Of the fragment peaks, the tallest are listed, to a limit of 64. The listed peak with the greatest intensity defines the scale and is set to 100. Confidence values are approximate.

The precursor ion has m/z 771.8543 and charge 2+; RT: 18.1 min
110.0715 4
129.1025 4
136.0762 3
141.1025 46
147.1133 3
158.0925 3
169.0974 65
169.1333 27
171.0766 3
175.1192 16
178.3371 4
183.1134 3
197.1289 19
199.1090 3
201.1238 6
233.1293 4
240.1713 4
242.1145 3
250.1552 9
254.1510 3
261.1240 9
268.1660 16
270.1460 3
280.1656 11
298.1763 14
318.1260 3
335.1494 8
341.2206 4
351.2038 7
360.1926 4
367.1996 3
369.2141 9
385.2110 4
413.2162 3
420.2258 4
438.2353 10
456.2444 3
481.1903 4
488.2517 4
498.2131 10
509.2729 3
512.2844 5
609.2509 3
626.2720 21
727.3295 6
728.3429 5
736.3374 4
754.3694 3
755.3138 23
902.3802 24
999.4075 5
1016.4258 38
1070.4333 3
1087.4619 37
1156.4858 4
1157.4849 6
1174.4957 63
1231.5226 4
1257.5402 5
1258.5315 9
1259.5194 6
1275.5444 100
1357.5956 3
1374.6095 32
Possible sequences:
  APVTSANFEQYC(cam)R	0.99
Modified residues: carbamidomethylation on C12 | Formula: C66H99N19O22S | Backbone bonds with an ion: 12 of 12 | Source protein: Peptidyl-prolyl cis-trans isomerase (VC_1849, Q9KQZ8) | Protein positions: 20-32 | Observed mass: 1541.694 Da
Labelled peaks: 136.0762 is imm(Y), 141.1025 is a(2), 158.0925 is y(1)-17, 169.0974 is b(2), 169.1333 is int. PV-28, 175.1192 is y(1), 183.1134 is int. VT-18, 197.1289 is int. PV, 201.1238 is int. VT, 240.1713 is a(3), 250.1552 is b(3)-18, 268.1660 is b(3), 280.1656 is int. PVT-18, 298.1763 is int. PVT, 318.1260 is y(2)-17, 335.1494 is y(2), 341.2206 is a(4), 351.2038 is b(4)-18, 369.2141 is b(4), 385.2110 is int. PVTS, 438.2353 is b(5)-18, 456.2444 is b(5), 481.1903 is y(3)-17, 498.2131 is y(3), 509.2729 is b(6)-18, 609.2509 is y(4)-17, 626.2720 is y(4), 727.3295 is y(12)-18(2+), 736.3374 is y(12)(2+), 755.3138 is y(5), 902.3802 is y(6), 999.4075 is y(7)-17, 1016.4258 is y(7), 1070.4333 is y(8)-17, 1087.4619 is y(8), 1156.4858 is y(9)-18, 1174.4957 is y(9), 1257.5402 is y(10)-18, 1275.5444 is y(10), 1357.5956 is y(11)-17, 1374.6095 is y(11)

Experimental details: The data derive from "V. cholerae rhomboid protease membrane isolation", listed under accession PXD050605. Species of origin: Vibrio cholerae O1 biovar El Tor str. N16961. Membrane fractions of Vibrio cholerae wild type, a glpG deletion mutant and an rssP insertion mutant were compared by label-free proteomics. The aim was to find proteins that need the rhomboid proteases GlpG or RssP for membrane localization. Cells lysed by French Press, membranes pelleted by ultracentrifugation, SDS-PAGE gel cut into 10 bands, in-gel trypsin digestion, nanoLC-MS/MS on Orbitrap Fusion Lumos, data-dependent acquisition. Recorded for this sample: strain: N16961; material: membrane fraction; fraction: gel band 10. The peptides come from proteins digested with trypsin. Spectrometer: Orbitrap Fusion Lumos.